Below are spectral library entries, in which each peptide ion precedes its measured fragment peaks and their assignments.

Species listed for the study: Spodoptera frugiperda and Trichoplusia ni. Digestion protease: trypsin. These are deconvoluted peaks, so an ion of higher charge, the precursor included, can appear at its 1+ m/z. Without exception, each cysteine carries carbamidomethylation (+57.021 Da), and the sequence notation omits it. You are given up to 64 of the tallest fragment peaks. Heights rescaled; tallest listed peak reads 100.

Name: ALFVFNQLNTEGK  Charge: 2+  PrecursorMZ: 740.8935
> 120.081 100.0 (F immonium)
> 129.102 5.6 (y1-H2O)
> 130.087 2.0 (y1-NH3)
> 147.113 3.6 (y1)
> 157.134 37.6 (a2)
> 173.129 1.6
> 185.129 44.6 (b2)
> 204.134 17.9 (y2)
> 216.098 2.8 (int. NT)
> 219.114 1.4
> 219.149 31.2 (int. FV-CO)
> 226.082 1.3
> 228.134 1.4 (int. LN)
> 233.165 3.1 (int. LF-CO)
> 243.109 6.9 (int. NQ)
> 247.144 12.2 (int. FV)
> 259.181 2.3
> 261.160 4.5 (int. LF)
> 262.119 4.8 (int. FN)
> 287.176 18.8
> 315.167 6.6 (y3-H2O)
> 318.181 2.6
> 332.197 39.7 (b3)
> 333.172 2.4
> 339.166 1.8
> 356.193 4.4 (int. NQL)
> 360.228 1.5 (int. LFV)
> 361.186 1.7 (int. VFN)
> 373.150 1.7
> 390.177 7.7 (int. FNQ)
> 394.213 2.2 (int. FVF)
> 403.271 4.0 (a4)
> 416.214 2.0 (y4-H2O)
> 431.266 3.6 (b4)
> 434.225 11.2 (y4)
> 440.212 2.9
> 458.237 1.9
> 470.234 1.5 (int. NQLN)
> 486.233 1.7
> 489.246 1.8 (int. VFNQ)
> 530.258 2.2 (y5-H2O)
> 531.243 4.6 (y5-NH3)
> 548.268 18.9 (y5)
> 568.274 1.5
> 661.352 14.2 (y6)
> 665.281 1.4
> 671.334 1.3
> 683.310 2.1
> 701.329 1.4
> 718.352 1.3
> 772.386 6.2 (y7-NH3)
> 789.412 6.6 (y7)
> 830.371 1.5
> 886.425 4.5 (y8-NH3)
> 903.453 15.8 (y8)
> 938.435 1.8
> 1005.514 2.3
> 1015.474 1.4
> 1033.497 6.3 (y9-NH3)
> 1050.522 26.5 (y9)
> 1132.563 1.7 (y10-NH3)
> 1149.590 8.1 (y10)
> 1279.643 1.4 (y11-NH3)
> 1296.657 3.2 (y11)
Assignment confidence: 0.99

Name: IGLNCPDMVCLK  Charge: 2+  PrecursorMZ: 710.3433
> 110.072 6.8
> 120.045 6.7
> 120.081 5.8
> 129.102 17.2 (y1-H2O)
> 130.086 13.4 (y1-NH3)
> 132.077 30.5
> 133.043 19.1 (C(cam) immonium)
> 136.076 8.6
> 143.118 24.6 (a2)
> 147.113 26.7 (y1)
> 157.134 15.5
> 163.087 9.1
> 171.113 38.8 (b2)
> 174.055 11.9
> 174.067 7.7
> 175.119 5.7
> 183.055 25.4
> 183.113 15.0
> 185.129 7.5
> 200.139 8.4 (int. LN-CO)
> 213.087 12.5 (int. PD)
> 223.108 5.3
> 228.134 20.3 (int. LN)
> 239.175 6.6
> 240.134 9.0
> 246.127 13.8 (int. CL-CO)
> 247.088 5.3
> 258.110 7.1
> 260.197 14.5 (y2)
> 274.122 8.3 (int. CL)
> 275.081 21.5 (int. NC)
> 283.102 5.6
> 284.197 9.9 (b3)
> 285.156 19.6 (int. GLN)
> 300.156 11.1
> 302.182 9.9
> 329.156 5.5
> 344.127 21.4 (int. PDM)
> 353.219 19.4
> 373.117 5.6 (int. CPD)
> 381.214 7.3 (b4-NH3)
> 388.165 5.4 (int. LNC)
> 391.147 6.0 (int. MVC)
> 398.241 11.8 (b4)
> 415.201 7.8
> 420.228 64.8 (y3)
> 428.162 5.7
> 443.197 12.7 (int. PDMV)
> 445.186 9.4 (int. GLNC)
> 504.159 9.4 (int. CPDM)
> 511.728 5.1 (y8++)
> 519.296 20.6 (y4)
> 575.229 6.1
> 603.225 17.1 (int. PDMVC)
> 650.336 24.9 (y5)
> 688.316 5.2
> 765.361 13.2 (y6)
> 812.432 5.0
> 862.415 100.0 (y7)
> 1004.435 7.6 (y8-H2O)
> 1022.440 19.3 (y8)
> 1119.457 6.0 (y9-NH3)
> 1136.487 13.6 (y9)
> 1306.597 5.5 (y11)
Assignment confidence: 0.99

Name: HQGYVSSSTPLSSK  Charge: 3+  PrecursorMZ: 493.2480
> 110.072 81.7 (H immonium)
> 115.087 13.4
> 120.081 20.5
> 129.102 100.0 (y1-H2O)
> 130.086 45.2 (y1-NH3)
> 136.076 19.8 (Y immonium)
> 141.102 9.6
> 143.082 11.8
> 147.113 56.4 (y1)
> 155.118 15.9
> 169.097 11.3
> 171.149 59.1
> 173.129 11.3
> 175.119 27.7
> 183.113 33.5
> 183.149 8.9
> 187.108 12.1
> 199.144 14.4
> 200.139 81.6
> 201.123 18.8
> 215.102 9.1
> 226.119 19.0
> 228.134 17.5
> 244.129 9.1
> 251.150 12.6
> 252.109 23.0
> 261.156 18.8
> 266.124 16.3 (b2)
> 284.172 10.2
> 294.181 10.9
> 313.186 14.0
> 321.178 19.1 (y3)
> 323.145 12.2 (b3)
> 359.193 24.4
> 365.190 16.6
> 367.136 19.7
> 391.197 10.1
> 398.216 10.6
> 408.224 14.1
> 421.206 14.0
> 425.262 14.5
> 438.209 18.4
> 458.214 11.7 (a4)
> 466.205 13.1
> 474.235 10.3
> 480.216 12.2
> 486.208 30.3 (b4)
> 521.309 10.9
> 526.267 11.6
> 531.314 38.4 (y5)
> 540.289 10.0
> 579.288 12.0 (b11++)
> 585.279 13.1 (b5)
> 671.376 39.0
> 694.361 53.7
> 701.338 12.2
> 734.394 11.0
> 758.354 22.8
> 768.341 21.8
> 772.412 9.2
> 786.355 19.7
> 798.391 11.1
> 870.415 10.3
> 887.437 24.9
Assignment confidence: 0.99

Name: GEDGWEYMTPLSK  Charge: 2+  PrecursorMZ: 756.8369
> 110.072 9.0
> 120.081 20.6
> 129.102 39.3 (y1-H2O)
> 130.065 6.2
> 130.086 10.6 (y1-NH3)
> 132.081 5.2
> 136.076 13.0 (Y immonium)
> 141.066 15.6
> 147.113 17.3 (y1)
> 157.097 15.5
> 159.077 26.4 (a2)
> 159.092 40.3 (W immonium)
> 169.097 4.2
> 171.113 4.3 (int. TP-CO)
> 173.129 6.9 (int. LS-CO)
> 175.119 12.2
> 183.149 12.5 (int. PL-CO)
> 187.071 31.1 (b2)
> 187.087 7.2
> 187.144 3.9
> 199.108 4.7 (int. TP)
> 201.123 4.9 (int. LS)
> 211.144 13.7 (int. PL)
> 215.103 5.3
> 216.132 9.7 (y2-H2O)
> 234.145 37.8 (y2)
> 243.134 3.9
> 244.110 11.4 (int. GW)
> 256.166 5.0
> 262.151 8.4
> 284.088 7.3 (b3-H2O)
> 293.113 5.2 (int. EY)
> 298.175 14.7 (int. PLS)
> 302.099 9.0 (b3)
> 312.190 4.7 (int. TPL)
> 314.097 4.4
> 316.131 4.8 (int. WE)
> 328.129 7.5
> 332.109 6.0
> 341.119 4.5
> 347.229 6.6 (y3)
> 359.130 7.4
> 396.155 4.0
> 426.272 7.2 (y4-H2O)
> 443.156 5.1
> 444.282 100.0 (y4)
> 488.179 5.5 (int. EDGW)
> 489.280 3.8
> 499.190 9.7
> 517.204 13.1 (a5)
> 527.319 5.4 (y5-H2O)
> 545.199 5.0 (b5)
> 545.330 23.2 (y5)
> 676.369 12.1 (y6)
> 699.415 51.9
> 812.499 22.0
> 839.433 28.7 (y7)
> 927.528 17.1
> 950.468 7.6 (y8-H2O)
> 968.474 27.0 (y8)
> 1056.571 8.9
> 1143.599 15.0
> 1240.613 3.9
> 1258.626 19.8
Assignment confidence: 0.99